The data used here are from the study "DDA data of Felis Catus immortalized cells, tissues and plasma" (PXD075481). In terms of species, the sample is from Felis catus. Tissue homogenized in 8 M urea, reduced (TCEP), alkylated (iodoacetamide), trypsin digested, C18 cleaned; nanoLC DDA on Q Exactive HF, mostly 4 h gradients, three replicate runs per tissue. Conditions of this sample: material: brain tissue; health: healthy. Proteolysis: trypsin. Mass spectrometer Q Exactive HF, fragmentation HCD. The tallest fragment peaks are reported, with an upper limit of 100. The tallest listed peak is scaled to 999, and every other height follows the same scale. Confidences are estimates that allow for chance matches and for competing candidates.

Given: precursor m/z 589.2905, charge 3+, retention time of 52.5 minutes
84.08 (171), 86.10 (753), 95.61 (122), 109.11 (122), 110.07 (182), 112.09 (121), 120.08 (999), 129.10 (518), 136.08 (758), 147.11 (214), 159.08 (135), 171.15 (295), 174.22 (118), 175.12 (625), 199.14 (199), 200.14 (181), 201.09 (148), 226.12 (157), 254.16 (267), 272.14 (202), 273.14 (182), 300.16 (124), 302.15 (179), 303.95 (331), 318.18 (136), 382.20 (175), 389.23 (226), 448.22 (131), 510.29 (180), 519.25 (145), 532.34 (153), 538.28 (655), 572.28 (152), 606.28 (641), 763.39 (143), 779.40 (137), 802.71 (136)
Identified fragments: 448.22 y4, 519.25 y5 +A, 606.28 y6 +S, 254.16 b2 +RP, 538.28 b4 +HF, 318.18 b5^2 +P, 763.39 b6 +Q, 382.20 b6^2, 572.28 b9-NH3^2, 510.29 a4, 159.08 internal-SA, 226.12 internal-PQ, 110.07 immonium H, 112.09 immonium R-NH3, 120.08 immonium F, 136.08 immonium Y
ID: RPHFPQFSYSASGRE
Confidence: near certain, 99%
Mods: none | Calculated mass: 1764.8332 Da | Cleavages seen: 7 of 14 | Observed mass: 1764.850 Da | Residues whose order the peaks leave open: R1-P2, H3-F4, F7-Y9, S12-E15